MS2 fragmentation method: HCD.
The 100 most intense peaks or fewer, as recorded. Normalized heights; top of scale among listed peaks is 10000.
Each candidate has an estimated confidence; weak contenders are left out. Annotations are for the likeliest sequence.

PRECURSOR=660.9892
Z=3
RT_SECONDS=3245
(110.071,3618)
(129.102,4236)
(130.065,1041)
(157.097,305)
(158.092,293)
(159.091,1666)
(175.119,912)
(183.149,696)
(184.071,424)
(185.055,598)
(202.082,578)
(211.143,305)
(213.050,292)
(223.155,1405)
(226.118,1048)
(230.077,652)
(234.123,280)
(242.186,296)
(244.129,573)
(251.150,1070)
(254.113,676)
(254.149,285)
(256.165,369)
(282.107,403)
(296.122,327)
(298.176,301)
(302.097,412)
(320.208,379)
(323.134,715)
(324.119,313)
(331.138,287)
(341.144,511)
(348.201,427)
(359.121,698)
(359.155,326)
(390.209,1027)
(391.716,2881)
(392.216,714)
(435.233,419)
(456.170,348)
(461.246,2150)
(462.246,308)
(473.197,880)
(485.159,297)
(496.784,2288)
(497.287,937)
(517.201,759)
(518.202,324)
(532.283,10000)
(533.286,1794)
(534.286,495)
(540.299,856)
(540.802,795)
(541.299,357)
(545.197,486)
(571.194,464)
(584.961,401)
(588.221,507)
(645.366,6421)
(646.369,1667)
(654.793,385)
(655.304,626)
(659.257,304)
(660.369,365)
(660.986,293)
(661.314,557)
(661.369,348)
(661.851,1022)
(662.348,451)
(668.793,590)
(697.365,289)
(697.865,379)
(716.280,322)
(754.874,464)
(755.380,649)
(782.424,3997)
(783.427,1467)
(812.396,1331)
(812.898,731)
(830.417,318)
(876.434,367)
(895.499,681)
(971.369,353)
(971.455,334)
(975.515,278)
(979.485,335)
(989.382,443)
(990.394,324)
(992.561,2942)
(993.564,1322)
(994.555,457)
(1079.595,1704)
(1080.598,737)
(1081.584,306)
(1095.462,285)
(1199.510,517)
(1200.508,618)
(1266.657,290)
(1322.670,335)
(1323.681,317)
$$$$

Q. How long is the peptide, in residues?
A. A total of 19 residues.

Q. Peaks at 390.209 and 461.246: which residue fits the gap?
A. The difference is 71.037, which corresponds to alanine (A), residue mass 71.037.

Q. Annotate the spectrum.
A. 532.283 -> y6 | 645.366 -> y7 | 782.424 -> y8 | 110.071 -> imm(H) | 992.561 -> y10 | 391.716 -> y8 2+ | 496.784 -> y10 2+ | 461.246 -> y5 | 533.286 -> y6 M+1 | 1079.595 -> y11 | 646.369 -> y7 M+1 | 159.091 -> imm(W) | 783.427 -> y8 M+1 | 223.155 -> int(LH-CO) | 812.396 -> y16 2+ | 993.564 -> y10 M+1 | 251.150 -> int(LH) | 390.209 -> y4 | 497.287 -> y10 2+ M+1 | 175.119 -> y1 | 473.197 -> b4 | 540.299 -> y11 2+ | 540.802 -> y11 2+ M+1 | 1080.598 -> y11 M+1 | 812.898 -> y16 2+ M+1 | 392.216 -> y8 2+ M+1 | 359.121 -> int(DDAG) | 183.149 -> int(PL-CO) | 895.499 -> y9 | 230.077 -> b2 | 755.380 -> y15 2+ M+1 | 655.304 -> precursor-NH3 3+ | 1200.508 -> b11 M+1 | 668.793 -> b12 2+ | 202.082 -> a2 | 244.129 -> int(DK) | 661.314 -> precursor 3+ M+1 | 1199.510 -> b11 | 341.144 -> b3-NH3 | 588.221 -> b5 | 534.286 -> y6 M+2 | 571.194 -> b5-NH3 | 754.874 -> y15 2+ | 989.382 -> b9 | 348.201 -> int(PLH) | 435.233 -> int(SPLH) | 302.097 -> int(DDA) | 697.865 -> y14 2+ M+1 | 256.165 -> int(IAA) | 876.434 -> y17 2+ | 541.299 -> y11 2+ M+2 | 971.369 -> b9-H2O | 456.170 -> b4-NH3 | 1322.670 -> y13 | 359.155 -> int(DKD) | 990.394 -> b9 M+1 | 716.280 -> b7 | 1323.681 -> y13 M+1 | 462.246 -> y5 M+1 | 211.143 -> int(PL) | 659.257 -> b6 | 298.176 -> int(SPL) | 158.092 -> y1-NH3 | 660.986 -> precursor 3+ | 213.050 -> b2-NH3 | 697.365 -> y14 2+ | 331.138 -> int(GWS) | 975.515 -> y10-NH3

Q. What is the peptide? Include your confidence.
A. NDKDDAGWSPLHIAASAGR (99%)

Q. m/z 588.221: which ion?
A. Assignment for m/z 588.221: b5, i.e. the first 5 residues (NDKDD), charge 1+.

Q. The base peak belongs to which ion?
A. The peak at m/z 532.283 belongs to y6, i.e. the last 6 residues (AASAGR), charge 1+.

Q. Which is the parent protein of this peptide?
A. 26S proteasome non-ATPase regulatory subunit 10 (PSMD10, O75832), residues 67 to 85.